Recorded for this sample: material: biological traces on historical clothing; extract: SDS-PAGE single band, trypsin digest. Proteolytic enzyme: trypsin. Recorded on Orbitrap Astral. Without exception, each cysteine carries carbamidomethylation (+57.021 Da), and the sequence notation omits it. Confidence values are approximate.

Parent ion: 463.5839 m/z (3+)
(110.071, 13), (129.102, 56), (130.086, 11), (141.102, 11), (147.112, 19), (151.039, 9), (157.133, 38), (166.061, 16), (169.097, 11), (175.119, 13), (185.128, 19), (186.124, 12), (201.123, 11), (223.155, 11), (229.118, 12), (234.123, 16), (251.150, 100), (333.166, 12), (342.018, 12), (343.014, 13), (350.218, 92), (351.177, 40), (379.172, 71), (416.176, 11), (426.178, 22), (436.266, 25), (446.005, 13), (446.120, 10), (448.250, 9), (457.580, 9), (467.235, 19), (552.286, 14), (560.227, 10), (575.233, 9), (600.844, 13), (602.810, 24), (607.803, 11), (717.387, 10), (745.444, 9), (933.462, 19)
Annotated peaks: 175.119 = y1, 717.387 = y6, 933.462 = y8, 467.235 = y8^2+, 552.286 = y10^2+, 602.810 = y11^2+, 185.128 = b2, 157.133 = a2, 457.580 = prec-H2O^3+
Best match: ALTGISEEDVAKR
Conf.: 90%
Could also be: nothing close
PTMs: none; Calculated monoisotopic mass: 1387.7307 Da; Error: -0.6 ppm; Cleavages seen: 5 of 12; Observed mass: 1387.730 Da; Order not shown by the fragments: A1-L2, G4-I5, S6-E7, E8-K12